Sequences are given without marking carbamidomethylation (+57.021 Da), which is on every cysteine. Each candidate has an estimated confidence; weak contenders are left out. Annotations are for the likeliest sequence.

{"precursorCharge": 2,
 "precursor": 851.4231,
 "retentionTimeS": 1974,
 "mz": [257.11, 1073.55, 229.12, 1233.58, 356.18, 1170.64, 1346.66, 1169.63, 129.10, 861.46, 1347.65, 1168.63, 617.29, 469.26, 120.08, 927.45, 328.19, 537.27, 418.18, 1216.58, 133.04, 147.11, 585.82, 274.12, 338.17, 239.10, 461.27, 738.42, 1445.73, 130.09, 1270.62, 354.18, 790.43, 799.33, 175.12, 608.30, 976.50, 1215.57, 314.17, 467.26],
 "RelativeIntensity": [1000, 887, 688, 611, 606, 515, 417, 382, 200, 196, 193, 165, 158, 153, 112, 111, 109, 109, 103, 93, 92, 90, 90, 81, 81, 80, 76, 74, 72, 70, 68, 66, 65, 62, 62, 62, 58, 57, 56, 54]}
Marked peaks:
| m/z | ion |
|---|---|
| 147.11 | y(1)+ |
| 461.27 | y(4)+ |
| 790.43 | y(7)+ |
| 976.50 | y(9)+ |
| 1073.55 | y(10)+ |
| 537.27 | y(10)++ |
| 1233.58 | y(11)+ |
| 617.29 | y(11)++ |
| 1346.66 | y(12)+ |
| 1445.73 | y(13)+ |
| 257.11 | b(2)+ |
| 356.18 | b(3)+ |
| 469.26 | b(4)+ |
| 129.10 | y(1)-H2O+ |
| 130.09 | y(1)-NH3+ |
| 1215.57 | y(11)-H2O+ |
| 239.10 | b(2)-H2O+ |
| 338.17 | b(3)-H2O+ |
| 229.12 | a(2)+ |
| 328.19 | a(3)+ |
| 274.12 | internal-IC |
| 133.04 | Imm-C(cam) |
Rank 1: [Acetyl]-DVVICPDASLEDAKK, fair, 80%
Precursor neutral mass: 1700.832 Da

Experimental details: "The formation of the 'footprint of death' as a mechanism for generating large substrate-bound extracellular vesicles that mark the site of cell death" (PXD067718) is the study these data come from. In terms of species, the sample is from Homo sapiens. The sample: strain: A431; treatment: BH3-mimetic cocktail (ABT-737 plus S63845); dose: 2.5 µM ABT-737, 0.5 µM S63845. Proteins were subjected to digestion with trypsin. Peptides were fragmented with HCD and the spectra were recorded on Orbitrap Eclipse.